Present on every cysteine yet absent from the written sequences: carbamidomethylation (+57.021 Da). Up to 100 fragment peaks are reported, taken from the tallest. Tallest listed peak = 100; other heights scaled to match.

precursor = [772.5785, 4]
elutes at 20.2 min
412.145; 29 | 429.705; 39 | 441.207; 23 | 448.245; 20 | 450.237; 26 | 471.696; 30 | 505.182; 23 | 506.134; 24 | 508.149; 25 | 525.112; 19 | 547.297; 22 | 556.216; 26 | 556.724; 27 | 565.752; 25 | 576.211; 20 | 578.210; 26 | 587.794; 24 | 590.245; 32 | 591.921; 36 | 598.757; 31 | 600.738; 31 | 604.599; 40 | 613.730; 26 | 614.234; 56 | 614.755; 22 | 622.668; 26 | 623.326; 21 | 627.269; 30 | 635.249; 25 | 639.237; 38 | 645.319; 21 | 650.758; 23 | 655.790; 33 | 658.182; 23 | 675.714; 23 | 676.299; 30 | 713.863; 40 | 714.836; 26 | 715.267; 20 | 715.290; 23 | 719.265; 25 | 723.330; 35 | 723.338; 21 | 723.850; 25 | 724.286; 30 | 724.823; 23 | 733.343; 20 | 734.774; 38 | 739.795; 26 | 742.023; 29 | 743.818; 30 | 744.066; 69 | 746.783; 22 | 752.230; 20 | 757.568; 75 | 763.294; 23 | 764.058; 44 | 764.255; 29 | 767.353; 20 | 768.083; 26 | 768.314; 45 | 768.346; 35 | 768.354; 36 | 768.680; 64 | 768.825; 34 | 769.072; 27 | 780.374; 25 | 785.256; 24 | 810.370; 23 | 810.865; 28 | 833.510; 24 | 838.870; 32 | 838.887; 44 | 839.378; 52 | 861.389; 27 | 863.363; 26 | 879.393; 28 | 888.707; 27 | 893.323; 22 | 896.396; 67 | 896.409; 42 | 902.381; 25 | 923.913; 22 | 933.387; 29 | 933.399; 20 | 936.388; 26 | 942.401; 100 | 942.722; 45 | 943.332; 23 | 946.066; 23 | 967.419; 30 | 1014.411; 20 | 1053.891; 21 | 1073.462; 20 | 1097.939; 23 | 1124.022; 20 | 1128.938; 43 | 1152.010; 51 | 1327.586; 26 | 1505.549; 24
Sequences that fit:
* DFY(ph)AAHPSADAANGSNEDRGEVADEDKR (prob. 90%)
Theoretical neutral mass: 3086.2639 Da
Precursor error: +6.8 ppm
Bonds covered: 11 of 27
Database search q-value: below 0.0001
Protein match: Polycomb complex protein BMI-1 (BMI1, P35226)
Neutral mass: 3086.285 Da
Ion assignments: {"b3": 506.134, "b10^2": 578.210, "y10^2": 587.794, "b11^2": 613.730, "y11^2": 645.319, "y6": 733.343, "b14^2": 734.774, "y27^4": 743.818, "y27^4 isotope": 744.066, "precursor-H2O^4": 768.083, "precursor-NH3^4": 768.314, "y22^3": 768.346, "y22^3 isotope": 768.680, "b6": 785.256, "y14^2": 810.370, "y14^2 isotope": 810.865, "y15^2": 838.870, "y15^2 isotope": 839.378, "y25^3": 861.389, "y26^3": 942.401, "y22^2": 1152.010}

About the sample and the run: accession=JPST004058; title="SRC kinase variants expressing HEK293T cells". Sample origin: Homo sapiens. Conditions of this sample: strain: HEK293T; material: cell lysate; extract: TiO2 phosphopeptide enrichment. Proteolytic enzyme: trypsin.